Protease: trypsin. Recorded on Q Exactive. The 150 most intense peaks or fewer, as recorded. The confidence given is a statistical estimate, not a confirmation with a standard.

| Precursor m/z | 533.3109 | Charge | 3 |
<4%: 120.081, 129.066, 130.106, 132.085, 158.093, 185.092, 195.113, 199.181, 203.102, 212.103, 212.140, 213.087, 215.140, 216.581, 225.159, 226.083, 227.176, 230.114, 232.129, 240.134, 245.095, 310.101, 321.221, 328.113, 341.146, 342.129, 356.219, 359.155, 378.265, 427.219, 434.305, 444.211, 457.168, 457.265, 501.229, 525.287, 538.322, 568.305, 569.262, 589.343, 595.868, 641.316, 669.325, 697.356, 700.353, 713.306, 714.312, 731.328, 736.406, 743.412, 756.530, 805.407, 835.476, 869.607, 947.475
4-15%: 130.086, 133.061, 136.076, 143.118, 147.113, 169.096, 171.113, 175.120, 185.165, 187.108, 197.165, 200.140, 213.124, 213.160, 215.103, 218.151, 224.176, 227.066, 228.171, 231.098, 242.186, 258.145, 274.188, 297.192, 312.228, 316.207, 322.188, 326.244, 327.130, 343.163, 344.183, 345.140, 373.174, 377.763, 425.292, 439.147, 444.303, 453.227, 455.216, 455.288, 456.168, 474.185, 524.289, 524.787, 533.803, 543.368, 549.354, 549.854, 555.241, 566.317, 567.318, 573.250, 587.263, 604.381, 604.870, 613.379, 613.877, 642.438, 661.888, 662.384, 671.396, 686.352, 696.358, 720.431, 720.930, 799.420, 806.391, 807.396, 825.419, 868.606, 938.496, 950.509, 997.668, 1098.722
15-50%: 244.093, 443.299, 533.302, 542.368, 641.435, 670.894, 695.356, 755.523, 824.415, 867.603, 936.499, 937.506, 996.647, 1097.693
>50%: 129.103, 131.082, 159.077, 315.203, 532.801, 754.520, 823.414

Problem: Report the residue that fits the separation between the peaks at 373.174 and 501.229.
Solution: Subtraction gives 128.055, which matches the residue mass of glutamine (Q) (128.059).

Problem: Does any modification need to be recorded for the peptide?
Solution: No, nothing to report.

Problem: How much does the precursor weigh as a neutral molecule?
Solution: 1596.911 Da, obtained as 3 × (m/z − 1.00728).

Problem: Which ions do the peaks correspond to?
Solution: 147.113 -> y1, 218.151 -> y2, 315.203 -> y3, 443.299 -> y4, 542.368 -> y5, 641.435 -> y6, 321.221 -> y6^2, 754.520 -> y7, 377.763 -> y7^2, 867.603 -> y8, 434.305 -> y8^2, 996.647 -> y9, 1097.693 -> y10, 549.354 -> y10^2, 613.379 -> y11^2, 670.894 -> y12^2, 720.431 -> y13^2, 159.077 -> b2, 258.145 -> b3, 373.174 -> b4, 501.229 -> b5, 731.328 -> b7, 129.103 -> y1-H2O, 130.086 -> y1-NH3, 200.140 -> y2-H2O, 297.192 -> y3-H2O, 604.381 -> y11-H2O^2, 604.870 -> y11-NH3^2, 661.888 -> y12-H2O^2, 662.384 -> y12-NH3^2, 240.134 -> b3-H2O, 713.306 -> b7-H2O, 131.082 -> a2, 143.118 -> internal AV-CO, 169.096 -> internal PA, 171.113 -> internal AV, 185.165 -> internal IV-CO, 187.108 -> internal VD-CO, 199.181 -> internal II-CO, 203.102 -> internal TE-CO, 212.103 -> internal QT-H2O, 213.087 -> internal TE-H2O, 213.160 -> internal IV, 215.103 -> internal VD, 227.176 -> internal II, 228.171 -> internal VK, 230.114 -> internal QT, 231.098 -> internal TE, 244.093 -> internal DQ, 312.228 -> internal IVV, 326.244 -> internal IIV, 327.130 -> internal DQT-H2O, 341.146 -> internal QTE-H2O, 343.163 -> internal VDQ, 344.183 -> internal TEI, 345.140 -> internal DQT, 356.219 -> internal EII, 359.155 -> internal QTE, 444.211 -> internal VDQT, 455.288 -> internal EIIV, 457.265 -> internal TEII, 474.185 -> internal DQTE, 130.106 -> y1-H2O M+1, 132.085 -> a2 M+1, 245.095 -> internal DQ M+1, 316.207 -> y3 M+1, 378.265 -> y7^2 M+1, 444.303 -> y4 M+1, 543.368 -> y5 M+1, 549.854 -> y10^2 M+1, 613.877 -> y11^2 M+1, 642.438 -> y6 M+1, 671.396 -> y12^2 M+1, 720.930 -> y13^2 M+1, 755.523 -> y7 M+1, 756.530 -> y7 M+2, 868.606 -> y8 M+1, 869.607 -> y8 M+2

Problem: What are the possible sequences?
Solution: SAVDQTEIIVVKPAK - 99%
Apparently also in the isolation window: KLQELMFR, charge 2, m/z 532.80; its peaks: 175.120 -> y1, 242.186 -> b2, 322.188 -> y2, 453.227 -> y3, 695.356 -> y5, 743.412 -> b6, 823.414 -> y6, 936.499 -> y7